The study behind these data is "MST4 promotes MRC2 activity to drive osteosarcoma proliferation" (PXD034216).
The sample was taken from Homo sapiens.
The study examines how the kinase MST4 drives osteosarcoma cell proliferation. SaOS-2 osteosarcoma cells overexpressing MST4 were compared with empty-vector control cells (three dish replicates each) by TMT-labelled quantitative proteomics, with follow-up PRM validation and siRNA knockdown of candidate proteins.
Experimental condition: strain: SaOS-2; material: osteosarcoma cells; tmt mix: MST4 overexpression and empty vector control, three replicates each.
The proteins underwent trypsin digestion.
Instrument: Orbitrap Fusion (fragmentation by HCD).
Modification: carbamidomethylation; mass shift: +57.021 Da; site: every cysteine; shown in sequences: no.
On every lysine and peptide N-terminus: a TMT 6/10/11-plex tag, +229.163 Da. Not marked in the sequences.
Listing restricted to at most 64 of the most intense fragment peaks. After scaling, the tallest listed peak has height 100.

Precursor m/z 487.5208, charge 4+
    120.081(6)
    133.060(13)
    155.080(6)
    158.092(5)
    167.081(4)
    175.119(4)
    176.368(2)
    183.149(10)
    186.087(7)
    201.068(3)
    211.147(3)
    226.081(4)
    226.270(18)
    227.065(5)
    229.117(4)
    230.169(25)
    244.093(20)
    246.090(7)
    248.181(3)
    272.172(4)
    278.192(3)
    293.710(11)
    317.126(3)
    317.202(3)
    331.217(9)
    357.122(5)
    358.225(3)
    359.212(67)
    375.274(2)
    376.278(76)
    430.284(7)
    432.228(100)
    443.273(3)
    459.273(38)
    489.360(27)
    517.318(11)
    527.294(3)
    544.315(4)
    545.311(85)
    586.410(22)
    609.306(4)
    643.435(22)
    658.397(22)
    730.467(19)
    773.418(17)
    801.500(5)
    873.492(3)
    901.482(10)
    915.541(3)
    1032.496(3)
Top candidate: SDLIDQMNASGPIK
ID confidence: 99%
Chemical formula: C78[13C]8H145N19[15N]2O27S; Calculated mass: 1946.0549 Da; Precursor error: -0.4 ppm; Intensity explained: 69%; Bond coverage: 13 of 13; Taxon: Homo sapiens; Order taken from the database: none
Interpreted peaks: internal GP (155.08), internal NA-CO (158.09), internal NA (186.09), internal DL (229.12), tag ion (230.17), internal DQ (244.09), internal MN (246.09), y3++ (293.71), internal MNA (317.13), b1 (317.20), y1 (376.28), b2 (432.23), y2 (489.36), a3 (517.32), b3-H2O (527.29), b3 (545.31), y3 (586.41), y4 (643.44), b4 (658.40), y5 (730.47), b5 (773.42), y6 (801.50), a6 (873.49), b6 (901.48), y7 (915.54)